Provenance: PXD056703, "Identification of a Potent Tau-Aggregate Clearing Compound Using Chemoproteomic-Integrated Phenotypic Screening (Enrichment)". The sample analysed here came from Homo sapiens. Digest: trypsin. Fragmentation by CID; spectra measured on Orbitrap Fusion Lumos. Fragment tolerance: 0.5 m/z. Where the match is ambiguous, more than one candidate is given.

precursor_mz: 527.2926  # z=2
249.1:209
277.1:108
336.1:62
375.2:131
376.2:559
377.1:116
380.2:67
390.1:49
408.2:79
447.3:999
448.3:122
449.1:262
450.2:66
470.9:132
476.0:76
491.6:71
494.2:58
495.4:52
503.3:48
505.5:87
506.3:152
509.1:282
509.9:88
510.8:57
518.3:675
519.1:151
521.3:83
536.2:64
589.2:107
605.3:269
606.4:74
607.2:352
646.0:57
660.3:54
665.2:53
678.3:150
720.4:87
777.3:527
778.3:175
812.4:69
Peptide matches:
* LYGDSAAK(+229.16) | 99%
PTMs: a TMT 6/10/11-plex tag on K8; Precursor error: +0.1 ppm; Share of listed intensity explained: 64%; Protein's organism: Homo sapiens; Precursor neutral mass: 1052.571 Da; Stretches of unproven order: none
Fragment assignments:
  249.1 a2
  277.1 b2
  376.2 y1
  377.1 y1 isotope
  447.3 y2
  448.3 y2 isotope
  449.1 b4
  450.2 b4 isotope
  470.9 y7++
  536.2 b5
  589.2 b6-H2O
  605.3 y4
  606.4 y4 isotope
  607.2 b6
  660.3 b7-H2O
  678.3 b7
  720.4 y5
  777.3 y6
  778.3 y6 isotope